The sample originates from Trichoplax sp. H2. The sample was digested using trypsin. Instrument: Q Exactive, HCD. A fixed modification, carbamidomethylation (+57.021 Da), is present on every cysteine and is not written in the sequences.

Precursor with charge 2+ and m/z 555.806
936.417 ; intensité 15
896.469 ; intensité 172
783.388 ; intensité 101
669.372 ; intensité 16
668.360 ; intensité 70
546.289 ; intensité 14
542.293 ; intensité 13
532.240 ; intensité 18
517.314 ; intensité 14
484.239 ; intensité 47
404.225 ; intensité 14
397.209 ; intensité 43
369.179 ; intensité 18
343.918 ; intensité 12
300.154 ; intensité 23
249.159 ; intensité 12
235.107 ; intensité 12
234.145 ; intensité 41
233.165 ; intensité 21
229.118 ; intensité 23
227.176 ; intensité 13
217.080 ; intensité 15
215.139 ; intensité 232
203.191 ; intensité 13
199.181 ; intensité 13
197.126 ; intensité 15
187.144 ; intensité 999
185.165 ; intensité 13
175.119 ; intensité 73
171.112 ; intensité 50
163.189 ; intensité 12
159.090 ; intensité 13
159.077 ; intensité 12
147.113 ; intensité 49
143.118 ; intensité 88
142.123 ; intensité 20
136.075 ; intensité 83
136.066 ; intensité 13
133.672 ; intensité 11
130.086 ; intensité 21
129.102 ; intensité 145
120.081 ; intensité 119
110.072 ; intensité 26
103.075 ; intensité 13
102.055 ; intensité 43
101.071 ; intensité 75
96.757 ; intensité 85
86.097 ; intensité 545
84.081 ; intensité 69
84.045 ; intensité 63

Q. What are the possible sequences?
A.
1. TILDALSYSK (99%)

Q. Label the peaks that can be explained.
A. K-NH3 immonium 84.081 | L/I immonium 86.097 | y1-H2O 129.102 | y1-NH3 130.086 | Y immonium 136.075 | y1 147.113 | a2 187.144 | b2-H2O 197.126 | internal IL-CO 199.181 | b2 215.139 | internal IL 227.176 | internal LD 229.118 | y2 234.145 | internal LDA 300.154 | y3 397.209 | y4 484.239 | y6 668.360 | y7 783.388 | y8 896.469

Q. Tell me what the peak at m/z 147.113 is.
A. That's y1 at m/z 147.113, in other words the last residue (K), charge 1+.

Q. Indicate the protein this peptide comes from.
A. Aminopeptidase (TRIADDRAFT_20166, B3RHX4, Trichoplax adhaerens), residues 757 to 766.

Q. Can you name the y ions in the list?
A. y1, y2, y3, y4, y6, y7 and y8.